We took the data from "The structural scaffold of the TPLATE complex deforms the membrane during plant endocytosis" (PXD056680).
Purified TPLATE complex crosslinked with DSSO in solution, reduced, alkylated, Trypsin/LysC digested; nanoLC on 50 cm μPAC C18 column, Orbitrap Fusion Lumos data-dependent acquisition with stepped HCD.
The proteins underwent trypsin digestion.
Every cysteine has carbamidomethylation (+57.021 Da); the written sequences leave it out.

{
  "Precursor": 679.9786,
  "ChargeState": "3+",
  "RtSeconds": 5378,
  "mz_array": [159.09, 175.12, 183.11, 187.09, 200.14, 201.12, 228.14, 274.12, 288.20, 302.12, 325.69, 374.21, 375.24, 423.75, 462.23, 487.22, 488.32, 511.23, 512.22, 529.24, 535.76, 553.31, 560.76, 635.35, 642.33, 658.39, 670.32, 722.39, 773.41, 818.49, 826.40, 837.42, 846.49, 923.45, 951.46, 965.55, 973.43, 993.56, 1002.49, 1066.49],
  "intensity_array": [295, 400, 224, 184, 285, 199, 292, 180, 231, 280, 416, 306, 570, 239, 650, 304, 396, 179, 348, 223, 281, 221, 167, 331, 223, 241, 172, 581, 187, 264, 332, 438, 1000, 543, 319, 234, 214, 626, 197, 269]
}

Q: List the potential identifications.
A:
1. QVWDLSDQDNDSM[+15.9949]LSLR 0.99

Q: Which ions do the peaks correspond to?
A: 722.39 is y(6) | 375.24 is y(3) | 837.42 is y(7) | 175.12 is y(1) | 488.32 is y(4) | 512.22 is b(4)-17 | 635.35 is y(5) | 951.46 is y(8) | 159.09 is imm. W | 228.14 is b(2) | 200.14 is a(2) | 302.12 is int. WD | 1066.49 is y(9) | 658.39 is y(6)-64 | 288.20 is y(2) | 183.11 is int. LS-18 | 642.33 is b(5) | 529.24 is b(4) | 201.12 is int. LS | 1002.49 is y(9)-64 | 511.23 is b(4)-18